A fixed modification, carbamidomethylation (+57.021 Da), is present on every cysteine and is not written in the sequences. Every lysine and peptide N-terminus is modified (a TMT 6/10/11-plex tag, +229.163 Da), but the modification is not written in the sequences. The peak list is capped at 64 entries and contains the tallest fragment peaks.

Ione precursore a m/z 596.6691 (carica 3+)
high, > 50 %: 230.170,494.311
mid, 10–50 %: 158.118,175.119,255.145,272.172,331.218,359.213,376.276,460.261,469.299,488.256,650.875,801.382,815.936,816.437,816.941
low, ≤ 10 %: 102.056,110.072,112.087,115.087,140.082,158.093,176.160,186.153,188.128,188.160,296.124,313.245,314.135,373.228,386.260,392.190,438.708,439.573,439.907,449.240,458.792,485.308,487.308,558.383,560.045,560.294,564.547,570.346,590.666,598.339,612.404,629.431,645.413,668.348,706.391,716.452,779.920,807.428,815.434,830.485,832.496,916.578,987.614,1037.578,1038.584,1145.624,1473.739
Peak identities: y1 +R = 175.12, y2 +P = 272.17, y3 +K = 629.43, y6 +SSL = 916.58, y6(2+) = 458.79, y7 +A = 987.61, y7(2+) = 494.31, y10(2+) +PTD = 650.88, b1 +E = 359.21, b2 +E = 488.26, b5 +PTD = 801.38, y1-17 = 158.09, y2-17 = 255.15, y3-17 = 612.40, y7-18(2+) = 485.31, y11-18(2+) = 706.39, b4-18 = 668.35, a1 = 331.22, a2 = 460.26, precursor-18(3+) = 590.67, internal-PTD-18 = 296.12, internal-PTD = 314.14, internal-SLK = 558.38, internal-SSLK = 645.41, E immonium = 102.06, R-17 immonium = 112.09, tag ion = 230.17
Best candidate: EEPTDASSLKPR
Est. probability: 99%
Also possible: none
Modifications: only the fixed ones
Chemical formula: C71[13C]8H132N18[15N]2O26
Backbone bonds with an ion: 7 of 11
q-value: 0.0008
Measured neutral mass: 1786.985 Da

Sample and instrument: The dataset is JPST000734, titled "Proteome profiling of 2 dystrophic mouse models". The sample derives from Mus musculus. The sample: strain: C57BL/6 background; material: tibialis anterior muscle; health: mixed: healthy and Duchenne muscular dystrophy models; time: 16 weeks of age; multiplexed genotypes: wild type, mdx, mdx52 (3 mice each); fraction: IEF fraction 56. Enzyme: trypsin. Spectra were acquired by HCD fragmentation; the instrument was Q Exactive.